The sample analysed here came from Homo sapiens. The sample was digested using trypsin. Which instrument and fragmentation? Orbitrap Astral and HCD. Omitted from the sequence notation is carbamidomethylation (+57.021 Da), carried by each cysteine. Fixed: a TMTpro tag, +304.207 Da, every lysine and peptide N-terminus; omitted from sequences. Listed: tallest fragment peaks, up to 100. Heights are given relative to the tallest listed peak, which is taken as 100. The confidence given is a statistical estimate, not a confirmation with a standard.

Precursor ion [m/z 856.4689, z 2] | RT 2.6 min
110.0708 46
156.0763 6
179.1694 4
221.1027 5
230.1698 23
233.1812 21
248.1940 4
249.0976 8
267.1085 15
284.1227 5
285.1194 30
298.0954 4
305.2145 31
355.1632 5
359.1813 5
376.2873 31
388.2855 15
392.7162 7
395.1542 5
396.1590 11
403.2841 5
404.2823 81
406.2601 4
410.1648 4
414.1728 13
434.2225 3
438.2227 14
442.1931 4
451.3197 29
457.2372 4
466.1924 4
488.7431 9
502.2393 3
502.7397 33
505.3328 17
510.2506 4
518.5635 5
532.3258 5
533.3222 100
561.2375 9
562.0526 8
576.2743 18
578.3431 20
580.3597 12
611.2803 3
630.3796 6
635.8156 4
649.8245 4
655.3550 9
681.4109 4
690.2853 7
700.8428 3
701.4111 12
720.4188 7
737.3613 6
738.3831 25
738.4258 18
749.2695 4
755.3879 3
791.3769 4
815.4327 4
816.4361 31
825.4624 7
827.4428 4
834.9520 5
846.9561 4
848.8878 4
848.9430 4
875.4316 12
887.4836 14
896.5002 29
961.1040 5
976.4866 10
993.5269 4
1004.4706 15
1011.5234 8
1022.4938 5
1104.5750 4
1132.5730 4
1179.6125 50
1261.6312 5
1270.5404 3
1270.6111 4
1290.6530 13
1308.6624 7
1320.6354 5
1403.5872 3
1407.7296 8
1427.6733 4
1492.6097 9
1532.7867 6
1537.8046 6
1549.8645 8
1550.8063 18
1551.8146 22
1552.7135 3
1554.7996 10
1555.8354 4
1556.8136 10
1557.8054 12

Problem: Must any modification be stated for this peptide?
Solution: No, there is none to report.

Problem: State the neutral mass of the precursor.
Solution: Neutral mass = 2 × (m/z − 1.00728) = 1710.923 Da.

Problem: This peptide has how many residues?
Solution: Length: 11 residues.

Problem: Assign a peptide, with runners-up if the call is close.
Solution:
#1 VEPADASGTEK: near certain, 99%

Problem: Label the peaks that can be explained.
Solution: 284.12 internal PAD, 305.21 cleaved tag, 355.16 internal PADA, 376.29 a1, 404.28 b1, 442.19 internal PADAS, 451.32 y1, 505.33 a2, 533.32 b2, 580.36 y2, 630.38 b3, 681.41 y3, 701.41 b4, 720.42 y4-H2O, 738.43 y4, 816.44 b5, 825.46 y5, 887.48 b6, 896.50 y6, 993.53 y7-H2O, 1011.52 y7, 1132.57 b9, 1179.61 y9, 1261.63 b10, 1290.65 y10-H2O, 1308.66 y10